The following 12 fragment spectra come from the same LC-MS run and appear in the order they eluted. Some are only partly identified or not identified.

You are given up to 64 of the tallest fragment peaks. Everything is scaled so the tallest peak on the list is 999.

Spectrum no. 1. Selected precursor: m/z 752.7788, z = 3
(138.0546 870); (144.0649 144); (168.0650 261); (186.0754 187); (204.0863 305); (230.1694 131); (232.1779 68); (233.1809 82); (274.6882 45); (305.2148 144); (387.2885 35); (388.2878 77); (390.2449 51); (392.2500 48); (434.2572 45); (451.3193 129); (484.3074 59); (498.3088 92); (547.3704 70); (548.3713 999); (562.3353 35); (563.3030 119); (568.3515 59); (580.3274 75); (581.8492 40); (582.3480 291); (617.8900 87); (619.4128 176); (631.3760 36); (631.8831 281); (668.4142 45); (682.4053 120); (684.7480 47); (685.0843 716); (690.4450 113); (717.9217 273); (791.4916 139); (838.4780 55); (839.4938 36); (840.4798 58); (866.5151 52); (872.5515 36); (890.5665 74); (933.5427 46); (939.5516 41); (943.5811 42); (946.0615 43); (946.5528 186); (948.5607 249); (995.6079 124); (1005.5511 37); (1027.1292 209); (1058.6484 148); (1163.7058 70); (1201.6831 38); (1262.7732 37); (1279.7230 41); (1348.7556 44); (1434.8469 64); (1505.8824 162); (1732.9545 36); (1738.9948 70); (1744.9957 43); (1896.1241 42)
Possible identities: {"(tmtpro)-EEK(tmtpro)PAVT(O-HexNAc1)AAPK(tmtpro)": "fairly confident"}
Precursor mass error: -2.2 ppm | Protein: Alpha-crystallin B chain (CRYAB, P02511) | Position in protein: 164-174 | Observed mass: 2255.315 Da
Fragment matches:
  138.0546 ox HexNAc fragment
  144.0649 ox HexNAc fragment
  168.0650 ox HexNAc-2H2O
  186.0754 ox HexNAc-H2O
  204.0863 ox HexNAc
  274.6882 y2²⁺
  305.2148 intact tag
  434.2572 b1
  451.3193 y1
  498.3088 b3²⁺
  548.3713 y2
  563.3030 b2
  582.3480 b5²⁺
  619.4128 y3
  631.8831 b6²⁺
  682.4053 b7²⁺
  685.0843 Y0³⁺
  690.4450 y4
  717.9217 b8²⁺
  791.4916 y5
  872.5515 y6-H2O
  890.5665 y6
  943.5811 y7-H2O
  995.6079 b3
  1027.1292 Y0²⁺
  1058.6484 y8
  1163.7058 b5
  1262.7732 b6
  1434.8469 b8
  1505.8824 b9

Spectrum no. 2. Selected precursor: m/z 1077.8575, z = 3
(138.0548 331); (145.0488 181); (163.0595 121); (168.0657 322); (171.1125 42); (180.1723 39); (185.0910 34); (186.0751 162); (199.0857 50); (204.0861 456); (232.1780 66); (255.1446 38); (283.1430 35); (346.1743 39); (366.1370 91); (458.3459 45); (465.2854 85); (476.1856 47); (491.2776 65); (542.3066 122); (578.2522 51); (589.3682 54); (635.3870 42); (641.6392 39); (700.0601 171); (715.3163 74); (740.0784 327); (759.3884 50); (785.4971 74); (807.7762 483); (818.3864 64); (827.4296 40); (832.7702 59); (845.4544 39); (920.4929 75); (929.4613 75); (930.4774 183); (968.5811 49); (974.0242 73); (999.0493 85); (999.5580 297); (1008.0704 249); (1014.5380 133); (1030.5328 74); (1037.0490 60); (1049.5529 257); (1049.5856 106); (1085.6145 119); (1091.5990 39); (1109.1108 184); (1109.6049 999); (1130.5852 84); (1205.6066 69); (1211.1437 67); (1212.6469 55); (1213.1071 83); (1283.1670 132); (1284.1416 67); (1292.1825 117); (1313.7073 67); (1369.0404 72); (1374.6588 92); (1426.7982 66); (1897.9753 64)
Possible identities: {"(tmtpro)-GLN(HexNAc2Hex5)LTEDTYK(tmtpro)PR": "fairly confident"}
Precursor mass error: -2.1 ppm | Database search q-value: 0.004 | Protein: Galectin-3-binding protein (LGALS3BP, Q08380) | Position in protein: 396-407 | Observed mass: 3230.551 Da
Fragment matches:
  138.0548 ox HexNAc fragment
  168.0657 ox HexNAc-2H2O
  186.0751 ox HexNAc-H2O
  204.0861 ox HexNAc
  255.1446 y2-NH3
  366.1370 ox HexHexNAc
  542.3066 y6²⁺
  589.3682 b3
  740.0784 Y1³⁺
  785.4971 b5-H2O
  807.7762 Y2³⁺
  968.5811 y5
  1008.0704 Y0²⁺
  1030.5328 b7-NH3
  1109.6049 Y1²⁺
  1130.5852 b8-H2O
  1211.1437 Y2²⁺
  1212.6469 y7
  1292.1825 Y3²⁺
  1313.7073 y8
  1426.7982 y9

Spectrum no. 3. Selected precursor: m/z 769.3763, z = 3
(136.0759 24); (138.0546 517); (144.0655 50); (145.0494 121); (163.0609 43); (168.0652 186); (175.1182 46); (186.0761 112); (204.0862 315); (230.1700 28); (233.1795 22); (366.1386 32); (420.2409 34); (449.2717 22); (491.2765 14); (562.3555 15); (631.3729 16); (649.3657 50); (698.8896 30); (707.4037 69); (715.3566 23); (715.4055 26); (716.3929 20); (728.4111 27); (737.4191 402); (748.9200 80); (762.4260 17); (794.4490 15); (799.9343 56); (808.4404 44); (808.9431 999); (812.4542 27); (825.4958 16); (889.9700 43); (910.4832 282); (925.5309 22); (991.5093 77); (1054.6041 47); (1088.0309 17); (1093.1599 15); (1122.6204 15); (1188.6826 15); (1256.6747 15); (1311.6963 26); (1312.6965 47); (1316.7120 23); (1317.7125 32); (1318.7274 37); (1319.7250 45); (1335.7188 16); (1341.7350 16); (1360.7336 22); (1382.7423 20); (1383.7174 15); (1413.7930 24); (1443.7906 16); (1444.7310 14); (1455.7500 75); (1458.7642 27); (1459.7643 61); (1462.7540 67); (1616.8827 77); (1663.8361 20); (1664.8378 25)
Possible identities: {"(tmtpro)-GSLSYLN(HexNAc2Hex3)VTR": "fairly confident"}
Precursor mass error: -2.2 ppm | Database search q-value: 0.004 | Protein: Cathepsin D (CTSD, P07339) | Position in protein: 257-266 | Observed mass: 2305.107 Da
Fragment matches:
  136.0759 immonium Y
  138.0546 ox HexNAc fragment
  144.0655 ox HexNAc fragment
  168.0652 ox HexNAc-2H2O
  175.1182 y1
  186.0761 ox HexNAc-H2O
  204.0862 ox HexNAc
  366.1386 ox HexHexNAc
  449.2717 b2
  562.3555 b3
  631.3729 b4-H2O
  707.4037 Y0²⁺
  715.3566 Y4³⁺
  794.4490 b5-H2O
  808.9431 Y1²⁺
  812.4542 b5
  910.4832 Y2²⁺
  925.5309 b6
  991.5093 Y3²⁺
  1413.7930 Y0
  1616.8827 Y1

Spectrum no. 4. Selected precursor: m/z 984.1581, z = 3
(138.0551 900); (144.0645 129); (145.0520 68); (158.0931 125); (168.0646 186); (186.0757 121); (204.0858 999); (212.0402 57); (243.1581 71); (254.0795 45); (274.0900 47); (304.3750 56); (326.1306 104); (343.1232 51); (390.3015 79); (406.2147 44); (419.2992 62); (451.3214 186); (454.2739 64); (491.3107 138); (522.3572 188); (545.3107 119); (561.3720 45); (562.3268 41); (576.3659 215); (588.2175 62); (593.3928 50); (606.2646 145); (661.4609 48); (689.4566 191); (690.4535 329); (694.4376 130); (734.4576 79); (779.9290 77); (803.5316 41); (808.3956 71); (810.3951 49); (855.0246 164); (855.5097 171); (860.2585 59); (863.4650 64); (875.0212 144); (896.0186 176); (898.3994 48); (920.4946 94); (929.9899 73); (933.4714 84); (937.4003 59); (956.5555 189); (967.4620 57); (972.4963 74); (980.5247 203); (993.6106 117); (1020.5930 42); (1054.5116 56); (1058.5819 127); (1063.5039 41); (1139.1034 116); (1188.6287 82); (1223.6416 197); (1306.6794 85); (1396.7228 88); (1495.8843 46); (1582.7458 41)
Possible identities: {"(tmtpro)-LSAIPNDTAAK(tmtpro) with an N-glycan of about 1241 Da, composition not settled": "fairly confident"}
Observed mass: 2949.452 Da
Fragment matches:
  138.0551 ox HexNAc fragment
  144.0645 ox HexNAc fragment
  168.0646 ox HexNAc-2H2O
  186.0757 ox HexNAc-H2O
  204.0858 ox HexNAc
  390.3015 a1
  451.3214 y1
  522.3572 y2
  576.3659 b3
  593.3928 y3
  661.4609 a4
  689.4566 b4
  694.4376 y4
  855.0246 Y0²⁺
  956.5555 Y1²⁺
  1139.1034 Y3²⁺

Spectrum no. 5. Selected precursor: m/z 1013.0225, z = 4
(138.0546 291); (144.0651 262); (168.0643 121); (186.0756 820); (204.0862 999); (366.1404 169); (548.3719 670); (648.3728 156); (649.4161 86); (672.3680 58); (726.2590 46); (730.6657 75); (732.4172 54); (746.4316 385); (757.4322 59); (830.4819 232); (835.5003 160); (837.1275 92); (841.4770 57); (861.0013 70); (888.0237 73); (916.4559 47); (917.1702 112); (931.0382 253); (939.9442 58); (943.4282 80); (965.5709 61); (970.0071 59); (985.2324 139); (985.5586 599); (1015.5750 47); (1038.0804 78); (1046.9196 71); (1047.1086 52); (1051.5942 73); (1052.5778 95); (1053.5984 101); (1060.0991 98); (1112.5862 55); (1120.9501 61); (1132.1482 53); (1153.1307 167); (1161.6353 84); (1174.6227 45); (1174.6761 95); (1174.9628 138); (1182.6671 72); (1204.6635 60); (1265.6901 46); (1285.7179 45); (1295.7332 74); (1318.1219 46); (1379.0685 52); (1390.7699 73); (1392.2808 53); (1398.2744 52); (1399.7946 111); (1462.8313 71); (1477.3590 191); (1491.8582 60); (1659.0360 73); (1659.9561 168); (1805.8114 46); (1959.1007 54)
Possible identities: unidentified
Observed mass: 4048.061 Da

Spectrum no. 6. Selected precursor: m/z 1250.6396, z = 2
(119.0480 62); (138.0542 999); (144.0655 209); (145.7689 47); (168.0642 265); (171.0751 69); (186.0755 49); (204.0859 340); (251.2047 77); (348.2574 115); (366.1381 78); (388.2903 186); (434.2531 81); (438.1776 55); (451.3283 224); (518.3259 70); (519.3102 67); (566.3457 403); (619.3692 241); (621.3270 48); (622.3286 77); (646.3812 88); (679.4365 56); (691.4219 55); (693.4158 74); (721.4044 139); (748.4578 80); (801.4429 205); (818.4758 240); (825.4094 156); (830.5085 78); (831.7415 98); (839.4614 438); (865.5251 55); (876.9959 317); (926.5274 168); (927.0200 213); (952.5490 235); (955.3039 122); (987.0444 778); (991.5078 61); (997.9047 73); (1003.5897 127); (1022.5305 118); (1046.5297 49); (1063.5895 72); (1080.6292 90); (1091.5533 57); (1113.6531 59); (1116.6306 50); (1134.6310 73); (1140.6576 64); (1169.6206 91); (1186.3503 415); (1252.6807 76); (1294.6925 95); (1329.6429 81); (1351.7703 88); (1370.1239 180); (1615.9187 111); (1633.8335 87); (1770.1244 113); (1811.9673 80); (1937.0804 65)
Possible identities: {"(tmtpro)-N(HexNAc2Hex2)VTAQIC(cam)IDK(tmtpro)": "fairly confident"}
Precursor mass error: +0.0 ppm | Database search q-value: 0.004 | Protein: Collagen alpha-1(VI) chain (COL6A1, P12109) | Position in protein: 804-813 | Observed mass: 2499.265 Da
Fragment matches:
  138.0542 ox HexNAc fragment
  144.0655 ox HexNAc fragment
  168.0642 ox HexNAc-2H2O
  186.0755 ox HexNAc-H2O
  204.0859 ox HexNAc
  366.1381 ox HexHexNAc
  451.3283 y1
  518.3259 b2
  566.3457 y2
  619.3692 b3
  679.4365 y3
  801.4429 b5-NH3
  818.4758 b5
  839.4614 y4
  952.5490 y5
  987.0444 Y1²⁺
  1063.5895 y6-NH3
  1134.6310 y7-NH3
  1169.6206 Y3²⁺
  1252.6807 y8
  1351.7703 y9

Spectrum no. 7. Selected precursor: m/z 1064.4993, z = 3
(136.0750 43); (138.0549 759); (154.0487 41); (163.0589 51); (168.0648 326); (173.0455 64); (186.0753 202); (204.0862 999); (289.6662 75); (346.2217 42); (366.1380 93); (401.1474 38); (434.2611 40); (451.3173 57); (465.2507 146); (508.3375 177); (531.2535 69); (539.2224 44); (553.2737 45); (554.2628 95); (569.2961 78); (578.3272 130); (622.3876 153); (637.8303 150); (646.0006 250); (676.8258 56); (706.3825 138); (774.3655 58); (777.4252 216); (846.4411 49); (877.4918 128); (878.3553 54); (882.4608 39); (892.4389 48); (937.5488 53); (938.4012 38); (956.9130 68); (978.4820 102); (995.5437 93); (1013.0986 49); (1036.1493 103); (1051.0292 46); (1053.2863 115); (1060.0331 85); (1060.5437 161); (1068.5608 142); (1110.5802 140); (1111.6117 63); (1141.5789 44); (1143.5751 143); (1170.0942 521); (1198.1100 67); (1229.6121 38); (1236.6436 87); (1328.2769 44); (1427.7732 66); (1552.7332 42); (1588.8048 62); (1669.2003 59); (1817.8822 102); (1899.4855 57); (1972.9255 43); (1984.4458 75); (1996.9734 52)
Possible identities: {"(tmtpro)-C(cam)IQAN(HexNAc2Hex4)YSLMENGK(tmtpro) as its M+1 isotope": "fairly confident"}
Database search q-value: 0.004 | Protein: Apolipoprotein D (APOD, P05090) | Position in protein: 61-73 | Observed mass: 3190.476 Da (M+1 peak)
Fragment matches:
  136.0750 immonium Y
  138.0549 ox HexNAc fragment
  168.0648 ox HexNAc-2H2O
  186.0753 ox HexNAc-H2O
  204.0862 ox HexNAc
  366.1380 ox HexHexNAc
  451.3173 y1
  465.2507 b1
  508.3375 y2
  578.3272 b2
  622.3876 y3
  706.3825 b3
  777.4252 b4
  882.4608 y5
  995.5437 y6
  1068.5608 Y0²⁺
  1141.5789 b7
  1170.0942 Y1²⁺
  1236.6436 b8-H2O

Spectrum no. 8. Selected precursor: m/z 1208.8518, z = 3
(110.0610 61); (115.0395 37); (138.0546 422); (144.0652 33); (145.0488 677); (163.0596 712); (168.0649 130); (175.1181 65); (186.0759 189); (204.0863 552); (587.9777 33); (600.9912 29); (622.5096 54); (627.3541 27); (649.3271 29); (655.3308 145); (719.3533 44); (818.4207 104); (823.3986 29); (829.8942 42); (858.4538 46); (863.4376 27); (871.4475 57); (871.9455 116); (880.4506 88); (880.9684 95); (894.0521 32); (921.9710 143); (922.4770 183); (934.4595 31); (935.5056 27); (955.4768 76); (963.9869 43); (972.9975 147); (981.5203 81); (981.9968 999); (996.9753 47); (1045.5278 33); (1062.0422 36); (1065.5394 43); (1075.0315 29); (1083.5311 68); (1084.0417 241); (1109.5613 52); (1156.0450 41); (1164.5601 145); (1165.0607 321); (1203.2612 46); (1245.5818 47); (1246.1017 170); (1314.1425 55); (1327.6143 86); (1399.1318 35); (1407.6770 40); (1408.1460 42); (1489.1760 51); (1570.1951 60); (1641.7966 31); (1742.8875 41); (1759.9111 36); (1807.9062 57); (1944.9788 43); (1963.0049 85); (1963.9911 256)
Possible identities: {"(tmtpro)-AN(HexNAc2Hex9)HSLDVSFYFR": "fairly confident"}
Precursor mass error: -0.6 ppm | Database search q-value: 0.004 | Protein: Contactin-associated protein 1 (CNTNAP1, P78357) | Position in protein: 803-814 | Observed mass: 3623.534 Da
Fragment matches:
  138.0546 ox HexNAc fragment
  144.0652 ox HexNAc fragment
  168.0649 ox HexNAc-2H2O
  175.1181 y1
  186.0759 ox HexNAc-H2O
  204.0863 ox HexNAc
  627.3541 b3
  719.3533 y5
  818.4207 y6
  880.4506 Y0²⁺
  981.9968 Y1²⁺
  1083.5311 Y2²⁺
  1164.5601 Y3²⁺
  1165.0607 Y3²⁺ iso1
  1245.5818 Y4²⁺
  1759.9111 Y0
  1963.0049 Y1

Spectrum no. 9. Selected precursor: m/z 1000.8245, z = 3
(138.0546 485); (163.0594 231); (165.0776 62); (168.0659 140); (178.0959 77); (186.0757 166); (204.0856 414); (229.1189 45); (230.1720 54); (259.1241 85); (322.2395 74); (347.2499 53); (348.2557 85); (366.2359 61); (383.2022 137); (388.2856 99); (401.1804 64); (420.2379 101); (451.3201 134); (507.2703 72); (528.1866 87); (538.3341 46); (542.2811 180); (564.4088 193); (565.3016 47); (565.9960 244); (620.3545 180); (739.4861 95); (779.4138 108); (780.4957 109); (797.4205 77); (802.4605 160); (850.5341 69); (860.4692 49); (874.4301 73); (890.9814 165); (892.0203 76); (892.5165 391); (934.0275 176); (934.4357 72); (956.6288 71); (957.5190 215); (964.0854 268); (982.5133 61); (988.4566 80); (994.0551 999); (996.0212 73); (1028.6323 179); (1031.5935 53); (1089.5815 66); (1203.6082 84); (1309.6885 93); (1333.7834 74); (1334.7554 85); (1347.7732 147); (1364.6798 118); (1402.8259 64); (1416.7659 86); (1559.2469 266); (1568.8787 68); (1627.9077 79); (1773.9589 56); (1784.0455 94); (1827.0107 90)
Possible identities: {"(tmtpro)-DSLSIN(HexNAc2Hex5)ATNIK(tmtpro)": "fairly confident"}
Precursor mass error: -1.6 ppm | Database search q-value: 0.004 | Protein: Epidermal growth factor receptor (EGFR, P00533) | Position in protein: 347-357 | Observed mass: 2999.452 Da
Fragment matches:
  138.0546 ox HexNAc fragment
  168.0659 ox HexNAc-2H2O
  186.0757 ox HexNAc-H2O
  204.0856 ox HexNAc
  401.1804 internal NATN
  420.2379 b1
  451.3201 y1
  507.2703 b2
  528.1866 ox Hex2HexNAc
  564.4088 y2
  620.3545 b3
  802.4605 b5-H2O
  850.5341 y5
  892.5165 Y0²⁺
  994.0551 Y1²⁺
  1089.5815 b8-NH3
  1203.6082 b9-NH3
  1347.7732 y10-NH3
  1784.0455 Y0

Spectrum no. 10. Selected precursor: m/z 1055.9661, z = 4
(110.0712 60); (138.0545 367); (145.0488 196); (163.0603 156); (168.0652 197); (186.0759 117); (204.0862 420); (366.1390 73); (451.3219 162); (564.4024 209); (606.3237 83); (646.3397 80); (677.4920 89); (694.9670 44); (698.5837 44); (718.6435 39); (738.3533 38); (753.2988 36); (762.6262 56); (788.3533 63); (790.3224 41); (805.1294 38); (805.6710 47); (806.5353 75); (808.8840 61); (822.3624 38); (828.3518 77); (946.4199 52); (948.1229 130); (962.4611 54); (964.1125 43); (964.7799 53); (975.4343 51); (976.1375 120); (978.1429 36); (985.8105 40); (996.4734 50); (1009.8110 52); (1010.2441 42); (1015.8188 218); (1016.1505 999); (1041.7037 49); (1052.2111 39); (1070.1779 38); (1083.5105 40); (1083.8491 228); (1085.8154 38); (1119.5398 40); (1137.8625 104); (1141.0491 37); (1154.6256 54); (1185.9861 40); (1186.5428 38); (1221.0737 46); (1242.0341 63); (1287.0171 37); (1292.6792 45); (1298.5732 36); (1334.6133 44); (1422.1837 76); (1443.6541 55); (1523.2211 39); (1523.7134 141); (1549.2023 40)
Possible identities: {"(tmtpro)-WDC(cam)HSN(HexNAc2Hex6)QTAFHGC(cam)MELLK(tmtpro)": "fairly confident"}
Precursor mass error: -1.2 ppm | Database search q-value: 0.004 | Protein: Contactin-associated protein 1 (CNTNAP1, P78357) | Position in protein: 494-511 | Observed mass: 4219.835 Da
Fragment matches:
  110.0712 immonium H
  138.0545 ox HexNAc fragment
  168.0652 ox HexNAc-2H2O
  186.0759 ox HexNAc-H2O
  204.0862 ox HexNAc
  366.1390 ox HexHexNAc
  451.3219 y1
  564.4024 y2
  606.3237 b2
  677.4920 y3
  738.3533 a3
  806.5353 y4
  1015.8188 Y1³⁺
  1083.5105 Y2³⁺
  1154.6256 y7

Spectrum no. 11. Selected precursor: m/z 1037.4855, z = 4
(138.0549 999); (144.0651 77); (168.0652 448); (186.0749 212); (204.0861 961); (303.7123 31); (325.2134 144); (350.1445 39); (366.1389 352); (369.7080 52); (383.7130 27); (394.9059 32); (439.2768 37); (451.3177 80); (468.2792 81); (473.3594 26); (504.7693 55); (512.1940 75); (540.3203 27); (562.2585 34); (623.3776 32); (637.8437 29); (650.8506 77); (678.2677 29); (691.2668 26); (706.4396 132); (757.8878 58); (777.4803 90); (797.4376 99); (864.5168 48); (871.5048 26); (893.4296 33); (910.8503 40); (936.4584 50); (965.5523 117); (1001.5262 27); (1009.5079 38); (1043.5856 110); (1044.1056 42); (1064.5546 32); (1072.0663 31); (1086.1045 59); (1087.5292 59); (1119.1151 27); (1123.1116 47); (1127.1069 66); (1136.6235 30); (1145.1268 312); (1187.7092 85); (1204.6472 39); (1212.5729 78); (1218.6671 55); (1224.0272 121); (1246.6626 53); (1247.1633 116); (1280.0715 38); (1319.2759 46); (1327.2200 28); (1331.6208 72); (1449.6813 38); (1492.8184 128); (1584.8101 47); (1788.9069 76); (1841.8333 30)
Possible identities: {"(tmtpro)-YTLDPNITSAGPTK(tmtpro) with an N-glycan of about 2061 Da, composition not settled": "fairly confident"}
Observed mass: 4145.913 Da
Fragment matches:
  138.0549 ox HexNAc fragment
  144.0651 ox HexNAc fragment
  168.0652 ox HexNAc-2H2O
  186.0749 ox HexNAc-H2O
  204.0861 ox HexNAc
  325.2134 y3²⁺
  366.1389 ox HexHexNAc
  451.3177 y1
  468.2792 b1
  512.1940 ox HexHexNAcFuc
  706.4396 y4
  777.4803 y5
  797.4376 b4
  864.5168 y6
  965.5523 y7
  1043.5856 Y0²⁺
  1145.1268 Y1²⁺
  1204.6472 b8-H2O
  1246.6626 Y2²⁺
  1247.1633 Y2²⁺ iso1

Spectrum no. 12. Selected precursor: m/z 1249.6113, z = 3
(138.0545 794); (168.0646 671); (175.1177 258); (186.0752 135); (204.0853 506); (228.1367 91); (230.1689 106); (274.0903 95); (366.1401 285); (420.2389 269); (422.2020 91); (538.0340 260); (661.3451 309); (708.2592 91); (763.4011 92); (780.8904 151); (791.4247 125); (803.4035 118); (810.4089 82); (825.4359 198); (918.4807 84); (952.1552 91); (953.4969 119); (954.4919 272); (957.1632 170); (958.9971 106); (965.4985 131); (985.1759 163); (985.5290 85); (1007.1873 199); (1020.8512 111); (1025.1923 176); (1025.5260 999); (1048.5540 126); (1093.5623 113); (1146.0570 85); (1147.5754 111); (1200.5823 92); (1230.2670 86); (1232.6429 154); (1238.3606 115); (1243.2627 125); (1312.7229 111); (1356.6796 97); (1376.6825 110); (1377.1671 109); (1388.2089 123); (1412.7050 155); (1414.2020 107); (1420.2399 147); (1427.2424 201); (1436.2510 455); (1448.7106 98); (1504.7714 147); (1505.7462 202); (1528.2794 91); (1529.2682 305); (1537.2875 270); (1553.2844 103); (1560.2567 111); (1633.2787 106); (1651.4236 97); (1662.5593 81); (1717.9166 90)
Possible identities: not identified
Observed mass: 3745.812 Da

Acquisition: The sample is from Homo sapiens. Post-mortem spinal cord tissue from C9orf72 ALS patients treated with the antisense oligonucleotide BIIB078, untreated C9orf72 ALS cases and controls was profiled by global proteomics to assess target engagement and proteome changes. Samples were TMT-multiplexed in two batches, each fractionated offline by high-pH reversed-phase chromatography. Conditions of this sample: run type: fraction series; material: spinal cord tissue; extract: high-pH reversed-phase peptide fraction; fraction: 87. The peptides result from digestion with trypsin. The instrument in this experiment was Orbitrap Astral; ions were fragmented by HCD.